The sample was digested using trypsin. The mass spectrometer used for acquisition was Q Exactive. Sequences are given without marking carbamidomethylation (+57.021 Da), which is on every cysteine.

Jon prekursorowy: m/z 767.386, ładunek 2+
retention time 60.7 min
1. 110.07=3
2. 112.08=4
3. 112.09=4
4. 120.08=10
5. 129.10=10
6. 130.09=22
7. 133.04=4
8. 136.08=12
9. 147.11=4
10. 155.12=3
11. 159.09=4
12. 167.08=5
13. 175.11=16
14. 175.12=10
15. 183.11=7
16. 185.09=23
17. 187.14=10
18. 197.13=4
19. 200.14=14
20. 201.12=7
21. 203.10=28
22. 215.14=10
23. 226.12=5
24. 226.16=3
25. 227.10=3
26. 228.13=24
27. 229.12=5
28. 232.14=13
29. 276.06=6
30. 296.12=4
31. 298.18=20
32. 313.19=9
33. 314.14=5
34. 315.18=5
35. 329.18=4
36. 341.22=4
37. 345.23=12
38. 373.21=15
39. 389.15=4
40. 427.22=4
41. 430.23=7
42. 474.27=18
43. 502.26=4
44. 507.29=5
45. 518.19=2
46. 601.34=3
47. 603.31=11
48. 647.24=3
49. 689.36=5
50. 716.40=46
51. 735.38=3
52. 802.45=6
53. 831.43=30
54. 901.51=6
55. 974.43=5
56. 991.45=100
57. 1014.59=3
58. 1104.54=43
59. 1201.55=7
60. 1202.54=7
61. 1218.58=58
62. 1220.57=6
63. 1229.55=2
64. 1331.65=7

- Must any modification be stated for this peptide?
  No, none.

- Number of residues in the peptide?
  The peptide has 13 residues.

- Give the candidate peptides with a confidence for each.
  TTINICDLEEIGR (prob. 0.99)

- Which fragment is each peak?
    112.09 imm. R-NH3
  133.04 imm. C(cam)
  175.11 a2
  175.12 y1
  185.09 b2-H2O
  187.14 internal TI-CO
  197.13 internal TI-H2O
  200.14 internal IN-CO
  201.12 internal DL-CO
  203.10 b2
  215.14 internal TI
  228.13 internal IN
  229.12 internal DL
  232.14 y2
  276.06 internal CD
  298.18 b3-H2O
  329.18 internal TIN
  341.22 internal INI
  345.23 y3
  430.23 b4
  474.27 y4
  518.19 internal CDLE
  603.31 y5
  716.40 y6
  831.43 y7
  974.43 y8-NH3
  991.45 y8
  1104.54 y9
  1201.55 y10-NH3
  1202.54 y10-NH3 isotope
  1218.58 y10
  1331.65 y11

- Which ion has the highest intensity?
  The peak at m/z 991.45 is y8: the last 8 residues (CDLEEIGR), charge 1+.

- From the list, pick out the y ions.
  y1, y2, y3, y4, y5, y6, y7, y8, y9, y10 and y11.

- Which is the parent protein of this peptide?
  DHHA1 domain-containing protein (HMPREF9195_00914, A0AA87NMB9, Treponema medium), residues 196 to 208.

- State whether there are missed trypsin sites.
  Zero.